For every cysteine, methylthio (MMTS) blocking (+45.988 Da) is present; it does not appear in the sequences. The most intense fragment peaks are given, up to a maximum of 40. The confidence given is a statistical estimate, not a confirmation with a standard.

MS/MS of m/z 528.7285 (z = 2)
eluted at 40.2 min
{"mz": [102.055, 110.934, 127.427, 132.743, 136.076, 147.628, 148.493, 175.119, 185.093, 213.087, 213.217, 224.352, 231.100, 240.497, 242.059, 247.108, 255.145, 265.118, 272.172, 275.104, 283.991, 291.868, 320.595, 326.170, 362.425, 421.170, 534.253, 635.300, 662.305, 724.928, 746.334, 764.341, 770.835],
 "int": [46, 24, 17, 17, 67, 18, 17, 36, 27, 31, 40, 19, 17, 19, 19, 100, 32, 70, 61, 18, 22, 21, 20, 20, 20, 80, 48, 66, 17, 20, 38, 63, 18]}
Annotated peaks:
mz,ion
102.055,a1
136.076,immonium Y
175.119,y1
255.145,y2-NH3
265.118,a2
272.172,y2
275.104,b2-H2O
421.170,y3
534.253,y4
635.300,y5
746.334,y6-H2O
764.341,y6
Match: EYETLCPR (prob. 99%)
Formula: C44H69N11O15S2 | Calculated mass: 1055.4416 Da | Error: +0.8 ppm | Explained intensity: 55% | Bond coverage: 6 of 7 | Species: Mus musculus | Residues whose order the peaks leave open: E1-Y2

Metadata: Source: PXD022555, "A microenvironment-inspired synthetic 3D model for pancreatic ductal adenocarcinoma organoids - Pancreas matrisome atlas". Organism(s): Mus musculus. Atlas of the normal mouse pancreas matrisome, built to inform a synthetic 3D matrix for pancreatic ductal adenocarcinoma organoids. Extracellular matrix proteins from normal pancreata of 10 C57BL/6 mice were profiled by label-free LC-MS/MS. The sample: strain: C57BL/6; material: pancreas; health: normal; extract: extracellular matrix proteins. Digested with trypsin. The peptides were measured on Q Exactive HF-X.